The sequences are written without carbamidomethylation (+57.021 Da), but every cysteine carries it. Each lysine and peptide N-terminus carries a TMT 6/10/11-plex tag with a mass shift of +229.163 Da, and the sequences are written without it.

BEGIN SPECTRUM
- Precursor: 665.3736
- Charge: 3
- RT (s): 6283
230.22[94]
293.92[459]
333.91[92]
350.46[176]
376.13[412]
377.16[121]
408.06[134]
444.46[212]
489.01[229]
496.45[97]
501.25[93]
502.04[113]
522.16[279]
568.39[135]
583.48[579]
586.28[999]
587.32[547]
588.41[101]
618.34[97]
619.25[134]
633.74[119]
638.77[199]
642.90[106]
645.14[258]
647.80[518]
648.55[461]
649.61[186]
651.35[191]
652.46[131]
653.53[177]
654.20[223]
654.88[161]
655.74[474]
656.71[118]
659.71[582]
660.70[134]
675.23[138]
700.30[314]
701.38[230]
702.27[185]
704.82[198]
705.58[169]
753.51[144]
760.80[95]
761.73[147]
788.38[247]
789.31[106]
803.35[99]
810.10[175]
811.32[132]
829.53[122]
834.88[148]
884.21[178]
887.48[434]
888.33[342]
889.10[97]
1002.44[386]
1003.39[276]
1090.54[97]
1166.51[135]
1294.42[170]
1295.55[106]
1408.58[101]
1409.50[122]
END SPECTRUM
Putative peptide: LGQM(ox)IVDYENPLK (99%)
Monoisotopic mass: 1993.0960 Da; Bonds covered: 9 of 12; Precursor neutral mass: 1993.099 Da
Fragment assignments: 293.92 -> y3++, 376.13 -> y1, 377.16 -> y1 13C, 444.46 -> b6++, 568.39 -> y3-H2O, 583.48 -> b8++, 586.28 -> y3, 638.77 -> b9-H2O++, 647.80 -> b9++, 651.35 -> y9-H2O++, 675.23 -> b4, 700.30 -> y4, 704.82 -> b10++, 753.51 -> b11++, 788.38 -> b5, 789.31 -> b5 13C, 810.10 -> b12++, 829.53 -> y5, 887.48 -> b6, 1002.44 -> b7, 1003.39 -> b7 13C, 1294.42 -> b9, 1295.55 -> b9 13C, 1408.58 -> b10

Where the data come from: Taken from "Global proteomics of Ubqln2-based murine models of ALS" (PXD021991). Species listed for the study: Homo sapiens and Mus musculus. Urea lysis, reduction/alkylation, methanol-chloroform precipitation, LysC/trypsin digestion, TMT10-plex labelling, basic-pH reversed-phase fractionation (12 fractions), nanoLC C18 with SPS-MS3 on an Orbitrap Fusion. Conditions of this sample: material: hippocampus; tmt channels: Ubqln2 knockout and wild type littermates mixed; method: TMT10-plex SPS-MS3, Orbitrap Fusion; fraction: 1. Enzymatic digestion was performed using trypsin. Precursors were fragmented using CID. MS2 resolution: low (0.5 m/z tolerance).